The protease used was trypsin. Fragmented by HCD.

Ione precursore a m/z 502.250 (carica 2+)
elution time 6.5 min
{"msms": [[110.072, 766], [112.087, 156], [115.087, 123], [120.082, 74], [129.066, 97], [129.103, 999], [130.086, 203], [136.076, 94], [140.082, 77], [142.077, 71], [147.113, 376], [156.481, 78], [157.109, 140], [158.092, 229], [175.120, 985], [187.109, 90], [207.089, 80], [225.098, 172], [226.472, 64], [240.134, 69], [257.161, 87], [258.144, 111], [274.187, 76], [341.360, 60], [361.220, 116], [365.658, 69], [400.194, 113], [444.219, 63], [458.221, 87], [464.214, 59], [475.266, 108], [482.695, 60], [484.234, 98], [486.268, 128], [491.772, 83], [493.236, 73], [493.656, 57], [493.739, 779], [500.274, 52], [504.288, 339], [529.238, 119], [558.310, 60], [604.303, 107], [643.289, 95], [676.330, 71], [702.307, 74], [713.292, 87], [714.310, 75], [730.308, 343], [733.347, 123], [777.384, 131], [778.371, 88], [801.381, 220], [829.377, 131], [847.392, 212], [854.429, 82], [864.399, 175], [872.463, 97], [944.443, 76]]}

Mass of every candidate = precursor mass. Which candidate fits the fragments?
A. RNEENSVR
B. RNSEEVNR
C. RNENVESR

RNEENSVR (A). Matched b and y fragment ions: 13 for A, 4 for B and 6 for C.

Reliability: almost certain, 99%
Peak annotations: [(175.120, "y1"), (274.187, "y2"), (361.220, "y3"), (475.266, "y4"), (604.303, "y5"), (733.347, "y6"), (847.392, "y7"), (400.194, "b3"), (529.238, "b4"), (643.289, "b5"), (730.308, "b6"), (365.658, "b6++"), (829.377, "b7"), (157.109, "y1-H2O"), (158.092, "y1-NH3"), (257.161, "y2-NH3"), (713.292, "b6-NH3"), (801.381, "a7"), (493.236, "parent-H2O++"), (493.739, "parent-NH3++"), (112.087, "imm R-NH3")]